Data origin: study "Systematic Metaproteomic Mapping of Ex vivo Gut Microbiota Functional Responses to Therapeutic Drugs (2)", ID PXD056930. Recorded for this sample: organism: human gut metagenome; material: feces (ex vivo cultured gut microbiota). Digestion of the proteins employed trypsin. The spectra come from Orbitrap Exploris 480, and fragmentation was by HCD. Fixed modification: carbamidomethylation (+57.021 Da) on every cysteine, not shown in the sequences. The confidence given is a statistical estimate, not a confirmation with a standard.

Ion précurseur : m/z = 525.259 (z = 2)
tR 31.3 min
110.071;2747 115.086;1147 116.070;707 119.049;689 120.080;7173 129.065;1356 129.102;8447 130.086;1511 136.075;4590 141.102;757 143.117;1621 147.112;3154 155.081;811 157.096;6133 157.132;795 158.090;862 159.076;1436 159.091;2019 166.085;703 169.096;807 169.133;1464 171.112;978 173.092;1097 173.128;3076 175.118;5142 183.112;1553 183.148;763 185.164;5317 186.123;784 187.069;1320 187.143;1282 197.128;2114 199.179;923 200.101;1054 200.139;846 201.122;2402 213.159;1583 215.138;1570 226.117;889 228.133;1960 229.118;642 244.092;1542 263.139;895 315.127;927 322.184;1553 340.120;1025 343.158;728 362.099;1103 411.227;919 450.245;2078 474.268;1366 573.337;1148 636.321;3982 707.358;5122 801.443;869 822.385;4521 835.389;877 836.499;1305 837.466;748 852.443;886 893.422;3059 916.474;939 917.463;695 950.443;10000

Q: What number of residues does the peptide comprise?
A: Residue count: 9.

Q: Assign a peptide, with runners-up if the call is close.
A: VGADAWQFR
Confidence: confident

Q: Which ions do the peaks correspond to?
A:
m/z 950.443: y8
m/z 129.102: a2
m/z 120.080: Imm-F
m/z 157.096: b2
m/z 175.118: y1
m/z 707.358: y5
m/z 822.385: y6
m/z 636.321: y4
m/z 893.422: y7
m/z 450.245: y3
m/z 159.091: Imm-W
m/z 228.133: b3
m/z 322.184: y2
m/z 244.092: int(GAD)
m/z 159.076: int(AD-CO)
m/z 129.065: int(GA)
m/z 187.069: int(AD)
m/z 315.127: int(GADA)
m/z 158.090: y1-NH3
m/z 200.139: a3
m/z 343.158: b4

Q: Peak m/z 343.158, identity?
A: m/z: 343.158 | Ion: b4 | Description: the first 4 residues (VGAD), charge 1+

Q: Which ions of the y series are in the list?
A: y1, y2, y3, y4, y5, y6, y7 and y8.